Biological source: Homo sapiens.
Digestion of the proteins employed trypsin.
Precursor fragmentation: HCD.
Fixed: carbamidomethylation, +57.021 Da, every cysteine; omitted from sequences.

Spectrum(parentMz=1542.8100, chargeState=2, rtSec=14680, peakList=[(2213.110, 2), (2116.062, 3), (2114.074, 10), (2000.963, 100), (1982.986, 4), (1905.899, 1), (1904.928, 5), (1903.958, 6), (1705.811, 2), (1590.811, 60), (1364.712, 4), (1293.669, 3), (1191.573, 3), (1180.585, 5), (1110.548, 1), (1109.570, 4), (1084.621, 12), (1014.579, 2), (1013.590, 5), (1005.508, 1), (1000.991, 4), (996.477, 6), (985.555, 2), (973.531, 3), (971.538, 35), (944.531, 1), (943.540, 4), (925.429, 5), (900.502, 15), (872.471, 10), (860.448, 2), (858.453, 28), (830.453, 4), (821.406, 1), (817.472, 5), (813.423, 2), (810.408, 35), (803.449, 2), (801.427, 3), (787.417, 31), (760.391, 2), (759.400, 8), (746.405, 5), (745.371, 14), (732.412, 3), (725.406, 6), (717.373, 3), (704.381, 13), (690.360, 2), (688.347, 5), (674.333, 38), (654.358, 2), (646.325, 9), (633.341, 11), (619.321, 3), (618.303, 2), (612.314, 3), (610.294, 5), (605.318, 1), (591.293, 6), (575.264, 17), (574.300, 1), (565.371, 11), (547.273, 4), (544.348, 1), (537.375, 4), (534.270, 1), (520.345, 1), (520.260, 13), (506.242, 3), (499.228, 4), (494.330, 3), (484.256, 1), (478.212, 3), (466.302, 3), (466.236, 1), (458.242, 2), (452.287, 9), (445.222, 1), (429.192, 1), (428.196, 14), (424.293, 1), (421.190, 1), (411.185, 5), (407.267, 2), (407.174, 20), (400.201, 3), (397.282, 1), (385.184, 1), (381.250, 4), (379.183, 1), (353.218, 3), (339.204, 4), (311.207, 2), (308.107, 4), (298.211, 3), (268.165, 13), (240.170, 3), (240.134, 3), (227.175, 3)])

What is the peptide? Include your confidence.
LIAPAVCFVIPPTDPEALALADSLGSQYR (confident)

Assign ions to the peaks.
ion	m/z
b2	227.175
int. APA	240.134
int. PAV	268.165
b3	298.211
int. CF	308.107
int. APAV	339.204
int. IAPA	353.218
int. VCF	407.174
int. VIPP	407.267
int. PPTD	411.185
int. PAVC	428.196
y3	466.236
b5	466.302
int. AVCF	478.212
int. VCFV	506.242
int. CFVI	520.260
a6	537.375
b6	565.371
int. PAVCF	575.264
y5	610.294
int. PAVCFV	674.333
b7	725.406
y7	810.408
b8	872.471
y8	925.429
a9	943.540
b9	971.538
y9	996.477
y19(2+)	1000.991
b10	1084.621
y10	1109.570
y11	1180.585
y12	1293.669
y13	1364.712
y15	1590.811
y16	1705.811
y18	1903.958
y19-H2O	1982.986
y19	2000.963
y20	2114.074
y21	2213.110